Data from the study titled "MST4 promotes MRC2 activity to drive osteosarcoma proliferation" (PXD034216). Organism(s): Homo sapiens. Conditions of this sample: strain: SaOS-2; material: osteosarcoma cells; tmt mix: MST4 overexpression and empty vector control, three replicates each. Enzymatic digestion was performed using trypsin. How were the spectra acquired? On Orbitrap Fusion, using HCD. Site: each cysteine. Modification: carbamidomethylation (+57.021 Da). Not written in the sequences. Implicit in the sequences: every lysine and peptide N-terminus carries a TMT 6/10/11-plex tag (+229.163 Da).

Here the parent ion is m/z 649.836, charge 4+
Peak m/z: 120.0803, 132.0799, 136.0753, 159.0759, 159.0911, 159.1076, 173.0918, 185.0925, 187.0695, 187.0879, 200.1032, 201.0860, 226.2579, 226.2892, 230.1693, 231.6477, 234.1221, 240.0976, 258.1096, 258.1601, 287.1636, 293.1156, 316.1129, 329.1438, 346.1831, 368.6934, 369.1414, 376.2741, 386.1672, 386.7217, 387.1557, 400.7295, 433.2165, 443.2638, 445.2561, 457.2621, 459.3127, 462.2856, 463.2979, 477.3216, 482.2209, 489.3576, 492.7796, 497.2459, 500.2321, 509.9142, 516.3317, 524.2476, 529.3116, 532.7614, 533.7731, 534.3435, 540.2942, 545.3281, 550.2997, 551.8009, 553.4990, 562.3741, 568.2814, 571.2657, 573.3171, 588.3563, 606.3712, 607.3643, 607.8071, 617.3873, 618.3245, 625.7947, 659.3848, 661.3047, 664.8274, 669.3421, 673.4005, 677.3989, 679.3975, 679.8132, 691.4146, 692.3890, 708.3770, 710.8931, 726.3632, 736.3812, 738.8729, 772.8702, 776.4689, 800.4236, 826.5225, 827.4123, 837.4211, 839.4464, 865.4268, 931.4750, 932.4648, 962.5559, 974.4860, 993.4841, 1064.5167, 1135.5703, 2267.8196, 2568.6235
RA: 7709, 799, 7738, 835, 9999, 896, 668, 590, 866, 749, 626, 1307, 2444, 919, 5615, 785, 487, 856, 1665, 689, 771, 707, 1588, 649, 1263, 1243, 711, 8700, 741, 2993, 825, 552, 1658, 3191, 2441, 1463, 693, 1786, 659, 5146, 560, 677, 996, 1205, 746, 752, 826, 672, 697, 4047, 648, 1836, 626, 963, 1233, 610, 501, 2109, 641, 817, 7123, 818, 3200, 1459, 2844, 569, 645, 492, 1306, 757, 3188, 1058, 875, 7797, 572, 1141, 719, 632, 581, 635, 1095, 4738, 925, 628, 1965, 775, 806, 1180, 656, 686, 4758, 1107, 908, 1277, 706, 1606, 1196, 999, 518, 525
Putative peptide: SQQYEQAADAELAWVAETK
How sure: 99%
Close rivals: none
Molecular formula: C109[13C]8H180N26[15N]2O38
Calculated mass: 2595.3222 Da
Bonds covered: 13 of 18
Species: Homo sapiens
Observed mass: 2595.315 Da
Stretches of unproven order: S1-Q2, D9-A13
Explained peaks: imm(W) (159.0911); y1 (376.2741); y4 (677.3989); imm(Y) (136.0753); b3 (573.3171); whole tag (230.1693); y2 (477.3216); b5 (865.4268); b4 (736.3812); y3 (606.3712); b2 (445.2561); y5 (776.4689); internal-EQ (258.1096); b6 (993.4841); internal-DAE (316.1129); internal-AE (201.0860); y4-H2O (659.3848); y6 (962.5559); b7 (1064.5167); b8 (1135.5703); a3 (545.3281); internal-AD (187.0695); internal-EQ-H2O (240.0976); internal-AD-CO (159.0759); y3-H2O (588.3563); internal-QAAD (386.1672); y2-H2O (459.3127); internal-AE-CO (173.0918); internal-EQA (329.1438); internal-QA (200.1032)